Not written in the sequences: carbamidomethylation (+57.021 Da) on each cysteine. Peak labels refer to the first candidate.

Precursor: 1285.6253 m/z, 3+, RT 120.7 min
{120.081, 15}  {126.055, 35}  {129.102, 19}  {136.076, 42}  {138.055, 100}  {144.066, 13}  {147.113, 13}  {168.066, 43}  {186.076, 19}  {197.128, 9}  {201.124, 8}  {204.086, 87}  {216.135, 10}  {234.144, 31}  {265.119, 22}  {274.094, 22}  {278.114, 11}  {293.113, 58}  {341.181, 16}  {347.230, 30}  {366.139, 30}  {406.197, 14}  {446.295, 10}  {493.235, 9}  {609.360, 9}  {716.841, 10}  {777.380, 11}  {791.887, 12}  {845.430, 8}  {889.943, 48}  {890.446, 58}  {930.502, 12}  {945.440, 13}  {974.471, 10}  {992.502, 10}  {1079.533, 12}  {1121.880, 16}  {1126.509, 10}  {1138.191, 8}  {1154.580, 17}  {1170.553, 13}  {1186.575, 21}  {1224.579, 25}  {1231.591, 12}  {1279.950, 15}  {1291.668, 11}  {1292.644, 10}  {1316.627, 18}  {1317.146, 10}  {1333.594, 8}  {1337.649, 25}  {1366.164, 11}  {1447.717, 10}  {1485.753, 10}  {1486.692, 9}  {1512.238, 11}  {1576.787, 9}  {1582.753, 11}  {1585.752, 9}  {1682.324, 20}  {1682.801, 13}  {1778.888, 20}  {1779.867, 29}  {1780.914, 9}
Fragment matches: y1 +K at 147.113; y2 +S at 234.144; y3 +L at 347.230; y4 +V at 446.295; y5 +Y at 609.360; y8 +TGY at 930.502; y10 +SH at 1154.580; y11 +H at 1291.668; y13 +YQ at 1582.753; y13^2 at 791.887; y15 +PV at 1778.888; y15^2 at 889.943; b2 +YE at 293.113; b3 +I at 406.197; b4 +S at 493.235; b10 at 1224.579; b11 +L at 1337.649; b16^2 at 974.471; y1-18 at 129.102; y2-18 at 216.135; b13-18^2 at 777.380; a2 at 265.119; parent-17^3 at 1279.950; PDK internal at 341.181; imm. F at 120.081; imm. Y at 136.076; y15^2+i at 890.446
Possible identities:
#1 YEISPDKEYVLFSYNVEPVYQHSHTGYYVLSK (secure)
Explained intensity: 45% | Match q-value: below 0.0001 | Protein match: A-type potassium channel modulatory protein DPP6 (Dpp6, Q9Z218) | Protein positions: 131-162 | Species: Mus musculus | Order not fixed by the main ion series: Y1-E2, P5-V10, F12-V16, P18-V19, Y20-Q21, S23-H24, T25-Y27

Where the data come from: This one is from Mus musculus. Conditions of this sample: genotype: wild type; material: forebrain; extract: integral membrane fraction (carbonate-extracted); time: adult. Proteolytic enzyme: trypsin.